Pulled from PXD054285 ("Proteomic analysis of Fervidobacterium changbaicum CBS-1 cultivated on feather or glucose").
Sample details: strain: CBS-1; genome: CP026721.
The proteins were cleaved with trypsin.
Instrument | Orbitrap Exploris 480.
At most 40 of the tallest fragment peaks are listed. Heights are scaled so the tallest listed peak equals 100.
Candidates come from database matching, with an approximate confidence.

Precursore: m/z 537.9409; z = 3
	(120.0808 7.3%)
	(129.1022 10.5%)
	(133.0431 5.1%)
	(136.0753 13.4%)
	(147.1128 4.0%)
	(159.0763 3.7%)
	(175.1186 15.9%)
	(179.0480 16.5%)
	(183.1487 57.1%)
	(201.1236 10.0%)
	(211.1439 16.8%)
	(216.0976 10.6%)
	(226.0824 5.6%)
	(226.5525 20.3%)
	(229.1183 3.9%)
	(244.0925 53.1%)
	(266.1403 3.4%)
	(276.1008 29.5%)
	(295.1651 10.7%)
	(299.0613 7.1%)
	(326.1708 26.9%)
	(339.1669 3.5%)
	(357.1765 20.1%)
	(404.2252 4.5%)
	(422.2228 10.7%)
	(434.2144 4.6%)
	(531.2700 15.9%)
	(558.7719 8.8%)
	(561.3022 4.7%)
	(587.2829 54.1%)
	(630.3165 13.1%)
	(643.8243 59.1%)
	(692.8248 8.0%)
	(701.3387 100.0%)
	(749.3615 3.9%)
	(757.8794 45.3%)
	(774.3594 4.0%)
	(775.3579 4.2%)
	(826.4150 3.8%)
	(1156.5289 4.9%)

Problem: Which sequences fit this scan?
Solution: PLDLGGSEGRPEATGR 99%

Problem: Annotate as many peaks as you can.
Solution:
- y1, 175.12
- y4, 404.23
- y6, 630.32
- y8 2+, 422.22
- y11 2+, 558.77
- y12 2+, 587.28
- y13 2+, 643.82
- y14 2+, 701.34
- y15 2+, 757.88
- b2, 211.14
- b3, 326.17
- y8-NH3, 826.42
- y12-NH3, 1156.53
- y14-NH3 2+, 692.82
- y15-NH3 2+, 749.36
- b11-H2O 2+, 531.27
- a2, 183.15
- int(TG), 159.08
- int(LD-CO), 201.12
- int(LD), 229.12

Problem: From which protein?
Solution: Glutamate dehydrogenase (CBS1_04315, A0ABX5QRC7), residues 185 to 200.

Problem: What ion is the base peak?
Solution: The peak at m/z 701.3387 is the ion y14 2+, which here means the last 14 residues (DLGGSEGRPEATGR), charge 2+.

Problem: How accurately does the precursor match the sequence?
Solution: Theoretical m/z = 537.9410, thus error = -0.2 ppm.

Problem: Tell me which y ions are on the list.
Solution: y1, y4, y6, y8, y11, y12, y13, y14 and y15.